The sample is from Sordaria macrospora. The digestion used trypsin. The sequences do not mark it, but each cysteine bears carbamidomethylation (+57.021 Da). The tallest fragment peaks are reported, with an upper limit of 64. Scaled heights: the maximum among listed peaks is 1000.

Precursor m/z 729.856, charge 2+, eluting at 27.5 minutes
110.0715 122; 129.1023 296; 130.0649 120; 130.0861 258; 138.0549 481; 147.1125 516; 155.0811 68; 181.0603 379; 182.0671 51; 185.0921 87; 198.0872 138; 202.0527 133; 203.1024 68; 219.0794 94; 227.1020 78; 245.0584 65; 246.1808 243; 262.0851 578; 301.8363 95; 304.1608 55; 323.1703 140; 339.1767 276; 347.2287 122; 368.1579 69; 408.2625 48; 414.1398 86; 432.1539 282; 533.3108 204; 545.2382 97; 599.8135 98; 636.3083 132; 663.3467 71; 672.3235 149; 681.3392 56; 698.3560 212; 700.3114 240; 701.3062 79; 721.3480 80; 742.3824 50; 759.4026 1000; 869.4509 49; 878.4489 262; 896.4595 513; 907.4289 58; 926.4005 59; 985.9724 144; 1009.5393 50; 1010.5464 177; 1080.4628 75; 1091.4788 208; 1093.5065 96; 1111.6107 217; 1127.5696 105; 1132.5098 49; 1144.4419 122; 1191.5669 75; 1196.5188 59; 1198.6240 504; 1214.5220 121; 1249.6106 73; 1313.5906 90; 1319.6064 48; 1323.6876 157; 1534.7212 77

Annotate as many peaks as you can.
y1 147.1125 | y2 246.1808 | y3 347.2287 | y4 533.3108 | y6 759.4026 | y7 896.4595 | y8 1009.5393 | b2 262.0851 | b6 700.3114 | b8 926.4005 | y1-H2O 129.1023 | y1-NH3 130.0861 | y6-NH3 742.3824 | y7-H2O 878.4489 | b2-CH4SO 198.0872 | b2-NH3 245.0584 | b4-H2O 432.1539 | b5-H2O 545.2382 | b6-CH4SO 636.3083 | precursor-NH3++ 721.3480 | internal PE 227.1020 | imm H 110.0715

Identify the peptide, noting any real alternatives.
1) NM[Oxidation]STIHPEWTVK (99%)

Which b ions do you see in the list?
b2, b6 and b8.

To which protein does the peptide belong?
Glutamate synthase [NADH] (SMACR_02431, A0A8S8ZNE8), residues 633 to 644.